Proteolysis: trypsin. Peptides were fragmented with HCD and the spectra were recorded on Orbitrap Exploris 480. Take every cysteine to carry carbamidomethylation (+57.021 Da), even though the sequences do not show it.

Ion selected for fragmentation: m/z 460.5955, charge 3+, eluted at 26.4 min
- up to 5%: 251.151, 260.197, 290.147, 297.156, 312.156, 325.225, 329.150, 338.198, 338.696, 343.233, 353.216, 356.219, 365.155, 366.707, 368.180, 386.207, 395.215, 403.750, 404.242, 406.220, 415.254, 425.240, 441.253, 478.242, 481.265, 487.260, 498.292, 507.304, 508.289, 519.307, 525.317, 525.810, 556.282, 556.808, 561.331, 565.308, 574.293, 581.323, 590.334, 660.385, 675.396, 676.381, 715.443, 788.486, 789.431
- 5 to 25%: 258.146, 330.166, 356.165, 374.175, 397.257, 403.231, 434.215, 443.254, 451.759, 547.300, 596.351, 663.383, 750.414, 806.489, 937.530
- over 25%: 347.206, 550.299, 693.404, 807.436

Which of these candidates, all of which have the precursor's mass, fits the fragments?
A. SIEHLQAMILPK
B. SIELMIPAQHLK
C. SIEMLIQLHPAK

Final answer: B, SIELMIPAQHLK. Matched b and y fragment ions: 3 for A, 14 for B and 8 for C.

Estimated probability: 99%
Peak identities:
260.197 → y2
397.257 → y3
525.317 → y4
596.351 → y5
693.404 → y6
347.206 → y6(2+)
806.489 → y7
403.750 → y7(2+)
937.530 → y8
525.810 → y9(2+)
590.334 → y10(2+)
330.166 → b3
443.254 → b4
574.293 → b5
507.304 → y4-H2O
508.289 → y4-NH3
676.381 → y6-NH3
338.696 → y6-NH3(2+)
581.323 → y10-H2O(2+)
312.156 → b3-H2O
425.240 → b4-H2O
556.282 → b5-H2O
415.254 → a4
251.151 → internal-HL
297.156 → internal-PAQ
356.165 → internal-ELM-H2O
356.219 → internal-IEL
374.175 → internal-ELM
434.215 → internal-PAQH
487.260 → internal-IELM
547.300 → internal-PAQHL